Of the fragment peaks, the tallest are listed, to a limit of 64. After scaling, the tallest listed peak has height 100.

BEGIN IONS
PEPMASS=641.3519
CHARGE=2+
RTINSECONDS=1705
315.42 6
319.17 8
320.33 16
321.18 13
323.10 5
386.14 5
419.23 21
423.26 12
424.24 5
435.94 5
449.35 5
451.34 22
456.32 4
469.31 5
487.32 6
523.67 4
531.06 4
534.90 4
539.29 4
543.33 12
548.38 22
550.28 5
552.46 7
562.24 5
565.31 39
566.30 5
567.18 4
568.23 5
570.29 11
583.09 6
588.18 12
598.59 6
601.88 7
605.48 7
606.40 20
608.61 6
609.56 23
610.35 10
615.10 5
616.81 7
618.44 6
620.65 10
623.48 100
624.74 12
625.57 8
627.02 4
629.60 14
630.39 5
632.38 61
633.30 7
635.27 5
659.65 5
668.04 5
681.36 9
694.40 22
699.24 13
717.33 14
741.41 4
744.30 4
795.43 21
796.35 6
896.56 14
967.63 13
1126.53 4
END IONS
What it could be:
1) SVQATTENK(tmtpro) - 99%
Modifications: a TMTpro tag on K9
Monoisotopic mass: 1280.6897 Da
Precursor mass error: -0.3 ppm
Share of listed intensity explained: 39%
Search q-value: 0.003
Protein match: Delta(3,5)-Delta(2,4)-dienoyl-CoA isomerase, mitochondrial (ECH1, Q13011)
Protein positions: 310-318
Precursor neutral mass: 1280.689 Da
Peaks accounted for:
386.14 b4
451.34 y1
469.31 b5-H2O
487.32 b5
548.38 y2-NH3 or y7 2+
565.31 y2
566.30 y2 isotope
570.29 b6-H2O
588.18 b6
632.38 precursor-H2O 2+
694.40 y3
699.24 b7-H2O
717.33 b7
795.43 y4
796.35 y4 isotope
896.56 y5
967.63 y6

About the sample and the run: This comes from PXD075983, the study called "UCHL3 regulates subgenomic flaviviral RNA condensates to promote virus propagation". Source species: Homo sapiens. Sample details: strain: HEK293; material: streptavidin pulldown of cell lysate; extract: biotinylated proteins (BASU proximity labelling, streptavidin enrichment); mixed conditions: ZIKV sfRNA-BoxB or control RNA motif, Zika virus or mock infection. Proteins were cut into peptides with trypsin. Which instrument and fragmentation? Q Exactive HF and CID. Expect fragment mass errors of up to 0.5 m/z.